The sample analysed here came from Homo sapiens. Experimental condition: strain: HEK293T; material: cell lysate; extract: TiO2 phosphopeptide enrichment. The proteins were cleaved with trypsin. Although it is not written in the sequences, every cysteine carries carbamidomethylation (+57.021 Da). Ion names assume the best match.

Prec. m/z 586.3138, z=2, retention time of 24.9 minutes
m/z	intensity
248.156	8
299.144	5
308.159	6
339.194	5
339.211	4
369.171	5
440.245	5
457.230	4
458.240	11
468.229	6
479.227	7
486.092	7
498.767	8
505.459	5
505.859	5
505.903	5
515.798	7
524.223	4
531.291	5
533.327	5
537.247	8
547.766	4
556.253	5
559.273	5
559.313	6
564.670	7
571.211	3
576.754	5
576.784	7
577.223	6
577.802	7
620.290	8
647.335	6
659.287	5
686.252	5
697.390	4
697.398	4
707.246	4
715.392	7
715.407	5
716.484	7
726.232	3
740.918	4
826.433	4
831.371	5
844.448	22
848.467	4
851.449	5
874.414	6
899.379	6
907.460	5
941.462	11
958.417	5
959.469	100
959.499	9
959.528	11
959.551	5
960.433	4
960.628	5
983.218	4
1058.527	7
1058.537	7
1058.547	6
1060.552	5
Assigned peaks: 248.16 -> y2 +TK | 715.39 -> y6 | 844.45 -> y7 +E | 959.47 -> y8 +D | 1058.54 -> y9 +V | 457.23 -> b4 | 697.39 -> y6-H2O | 826.43 -> y7-H2O | 941.46 -> y8-H2O | 577.80 -> p-NH3 2+
Shortlist: {"LVDEEPQLTK": 0.99}
PTMs: none | Molecular formula: C51H86N12O19 | Theoretical neutral mass: 1170.6132 Da | Error: -0.1 ppm | Explained intensity: 36% | Cleavages seen: 5 of 9 | Measured neutral mass: 1170.613 Da | Order not shown by the fragments: E5-L8, T9-K10